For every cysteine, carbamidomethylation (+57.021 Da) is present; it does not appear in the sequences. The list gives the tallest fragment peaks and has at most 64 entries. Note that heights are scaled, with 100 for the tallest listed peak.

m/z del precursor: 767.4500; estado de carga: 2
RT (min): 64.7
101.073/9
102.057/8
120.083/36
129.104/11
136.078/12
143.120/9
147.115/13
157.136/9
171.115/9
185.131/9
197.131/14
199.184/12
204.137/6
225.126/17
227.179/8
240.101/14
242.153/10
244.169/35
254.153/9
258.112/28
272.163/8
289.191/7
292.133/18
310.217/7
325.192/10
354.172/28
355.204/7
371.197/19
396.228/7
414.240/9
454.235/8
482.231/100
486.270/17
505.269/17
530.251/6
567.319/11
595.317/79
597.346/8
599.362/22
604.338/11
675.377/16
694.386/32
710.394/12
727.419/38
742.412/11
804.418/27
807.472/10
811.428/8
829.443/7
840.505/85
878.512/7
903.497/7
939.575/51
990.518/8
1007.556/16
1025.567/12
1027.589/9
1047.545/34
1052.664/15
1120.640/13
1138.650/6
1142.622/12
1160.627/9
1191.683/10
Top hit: (-17.03)-QLEQLVIQLNQPK (0.99)
Modified residues: cyclisation to pyroglutamate on the N-terminus
Elemental formula: C69H116N18O21
Theoretical neutral mass: 1532.8562 Da
Precursor mass error: +19.0 ppm
Bonds covered: 10 of 12
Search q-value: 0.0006
Neutral mass: 1532.885 Da
Assigned peaks:
101.073/9 (immonium Q)
102.057/8 (immonium E)
120.083/36 (none)
129.104/11 (y1-H2O)
136.078/12 (none)
143.120/9 (none)
147.115/13 (y1)
157.136/9 (none)
171.115/9 (none)
185.131/9 (none)
197.131/14 (a2)
199.184/12 (none)
204.137/6 (none)
225.126/17 (b2)
227.179/8 (none)
240.101/14 (int. EQ-H2O)
242.153/10 (int. QL)
244.169/35 (y2)
254.153/9 (none)
258.112/28 (int. EQ)
272.163/8 (none)
289.191/7 (none)
292.133/18 (none)
310.217/7 (none)
325.192/10 (none)
354.172/28 (b3)
355.204/7 (y3-NH3)
371.197/19 (int. LEQ)
396.228/7 (none)
414.240/9 (none)
454.235/8 (a4)
482.231/100 (b4)
486.270/17 (y4)
505.269/17 (none)
530.251/6 (none)
567.319/11 (a5)
595.317/79 (b5)
597.346/8 (none)
599.362/22 (y5)
604.338/11 (none)
675.377/16 (none)
694.386/32 (b6)
710.394/12 (y6-NH3)
727.419/38 (y6)
742.412/11 (none)
804.418/27 (none)
807.472/10 (b7)
811.428/8 (none)
829.443/7 (none)
840.505/85 (y7)
878.512/7 (none)
903.497/7 (none)
939.575/51 (y8)
990.518/8 (none)
1007.556/16 (none)
1025.567/12 (none)
1027.589/9 (none)
1047.545/34 (none)
1052.664/15 (y9)
1120.640/13 (none)
1138.650/6 (none)
1142.622/12 (none)
1160.627/9 (none)
1191.683/10 (none)
Another precursor seems to contribute: LASEELVSPVLIGSVEAVSEAAK, 3+, precursor 766.76. Ions: 185.131 is b2 | 272.163 is b3 | 289.191 is y3 | 505.269 is y5 | 530.251 is b5 | 604.338 is y6 | 675.377 is y7 | 742.412 is b7 | 804.418 is y8 | 829.443 is b8 | 903.497 is y9 | 990.518 is y10 | 1025.567 is b10 | 1047.545 is y11 | 1138.650 is b11 | 1160.627 is y12

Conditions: The sample: material: bacterial cells; medium: meat simulation medium; time: exponential growth phase. The digestion used trypsin. Instrument and fragmentation method: Q Exactive HF-X, HCD.